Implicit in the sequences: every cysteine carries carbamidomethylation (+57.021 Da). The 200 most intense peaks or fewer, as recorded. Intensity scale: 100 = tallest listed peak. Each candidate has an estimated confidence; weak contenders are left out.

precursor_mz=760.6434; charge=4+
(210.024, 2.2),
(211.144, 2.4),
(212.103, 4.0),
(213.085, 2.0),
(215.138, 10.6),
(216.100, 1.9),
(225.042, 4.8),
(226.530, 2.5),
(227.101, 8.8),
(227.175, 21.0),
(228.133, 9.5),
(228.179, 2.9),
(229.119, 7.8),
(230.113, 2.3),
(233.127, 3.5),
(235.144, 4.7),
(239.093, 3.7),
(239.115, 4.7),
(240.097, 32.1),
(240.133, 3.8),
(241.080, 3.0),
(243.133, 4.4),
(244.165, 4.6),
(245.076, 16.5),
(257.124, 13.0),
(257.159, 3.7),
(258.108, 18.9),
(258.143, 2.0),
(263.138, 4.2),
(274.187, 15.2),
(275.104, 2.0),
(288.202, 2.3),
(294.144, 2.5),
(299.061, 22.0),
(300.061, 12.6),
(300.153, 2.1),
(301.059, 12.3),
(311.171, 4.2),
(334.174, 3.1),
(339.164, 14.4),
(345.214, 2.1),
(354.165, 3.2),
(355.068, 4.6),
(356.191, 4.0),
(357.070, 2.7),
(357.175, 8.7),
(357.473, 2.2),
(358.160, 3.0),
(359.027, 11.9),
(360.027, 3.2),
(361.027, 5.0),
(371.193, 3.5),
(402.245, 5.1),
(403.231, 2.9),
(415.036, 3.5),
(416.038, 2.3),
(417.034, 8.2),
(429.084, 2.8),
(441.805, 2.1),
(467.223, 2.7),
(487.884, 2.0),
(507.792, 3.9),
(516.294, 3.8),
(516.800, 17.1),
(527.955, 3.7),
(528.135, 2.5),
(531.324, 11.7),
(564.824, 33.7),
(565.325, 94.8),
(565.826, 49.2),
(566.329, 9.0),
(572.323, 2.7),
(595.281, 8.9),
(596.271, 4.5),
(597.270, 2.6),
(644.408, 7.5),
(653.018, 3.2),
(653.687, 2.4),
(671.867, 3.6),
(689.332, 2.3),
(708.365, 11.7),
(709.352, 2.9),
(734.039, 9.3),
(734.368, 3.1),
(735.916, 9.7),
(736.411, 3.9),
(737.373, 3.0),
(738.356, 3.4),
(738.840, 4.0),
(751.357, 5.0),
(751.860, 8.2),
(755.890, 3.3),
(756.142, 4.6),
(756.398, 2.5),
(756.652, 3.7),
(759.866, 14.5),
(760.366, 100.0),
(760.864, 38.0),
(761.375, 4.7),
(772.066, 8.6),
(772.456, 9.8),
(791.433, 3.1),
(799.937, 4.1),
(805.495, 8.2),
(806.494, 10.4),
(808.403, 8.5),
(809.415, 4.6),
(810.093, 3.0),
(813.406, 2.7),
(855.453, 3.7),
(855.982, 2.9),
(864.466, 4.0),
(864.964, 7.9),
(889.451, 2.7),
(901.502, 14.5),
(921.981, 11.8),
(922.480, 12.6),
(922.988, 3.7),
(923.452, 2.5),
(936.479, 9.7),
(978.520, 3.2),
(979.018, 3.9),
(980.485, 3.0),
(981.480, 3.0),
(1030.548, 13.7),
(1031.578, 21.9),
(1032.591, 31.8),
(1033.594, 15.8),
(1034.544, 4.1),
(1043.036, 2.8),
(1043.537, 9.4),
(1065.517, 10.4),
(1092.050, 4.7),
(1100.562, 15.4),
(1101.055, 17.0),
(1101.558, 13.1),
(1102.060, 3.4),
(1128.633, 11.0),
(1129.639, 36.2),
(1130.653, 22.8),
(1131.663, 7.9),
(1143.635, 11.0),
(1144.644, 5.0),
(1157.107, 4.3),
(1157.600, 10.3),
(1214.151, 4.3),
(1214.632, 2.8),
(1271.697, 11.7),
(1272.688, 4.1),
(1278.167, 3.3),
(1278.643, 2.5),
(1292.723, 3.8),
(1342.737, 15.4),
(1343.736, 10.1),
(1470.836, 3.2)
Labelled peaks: y2 +VR (274.187), y3 +E (403.231), y4 +K (531.324), y5 +L (644.408), y6 +Q (772.456), y7 +E (901.502), y8 +E (1030.548), y9 +L (1143.635), y9++ (572.323), y10 +Q (1271.697), y11 +A (1342.737), y11++ (671.867), y12 +K (1470.836), y12++ (735.916), y13++ +Q (799.937), y14++ +E (864.466), y15++ +D (921.981), y16++ +L (978.520), y17++ +E (1043.036), y18++ +D (1100.562), y18+++ (734.039), y19++ +L (1157.107), y21++ +EL (1278.167), b2 +QQ (257.124), b3 +V (356.191), y2-NH3 (257.159), y13-NH3++ (791.433), y14-H2O++ (855.453), y17-NH3++ (1034.544), y18-NH3++ (1092.050), b2-H2O (239.115), b2-NH3 (240.097), b3-NH3 (339.164), b4-NH3 (467.223), b5-H2O (595.281), b5-NH3 (596.271), b6-H2O (708.365), b6-NH3 (709.352), b8-H2O (936.479), b9-H2O (1065.517), precursor-H2O++++ (755.890), precursor-NH3++++ (756.142), internal-VQE (357.175), internal-LDE (358.160), internal-QEL (371.193), b5-NH3 M+1 (597.270), y18+++ M+1 (734.368), y12++ M+1 (736.411), precursor-NH3++++ M+1 (756.398), precursor-NH3++++ M+2 (756.652), y14++ M+1 (864.964), y15++ M+1 (922.480), y15++ M+2 (922.988), y16++ M+1 (979.018), y17++ M+1 (1043.537), y18++ M+1 (1101.055), y18++ M+2 (1101.558), y18++ M+3 (1102.060), y9 M+1 (1144.644), y19++ M+1 (1157.600), y11 M+1 (1343.736)
Proposed peptide: QQVQELLDELDEQKAQLEEQLKEVR picked at isotope +1 (90%)
From protein: Epidermal growth factor receptor substrate 15 (EPS15, P42566)
Position in protein: 392-416
Precursor neutral mass: 3038.544 Da (M+1 peak)
Order taken from the database: E5-L6, V24-R25

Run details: The sample material stems from Homo sapiens. Conditions of this sample: clinical group: rheumatoid arthritis; material: CD8+ T cells; method: LC-MS/MS Q Exactive. The proteins underwent trypsin digestion. These are HCD spectra.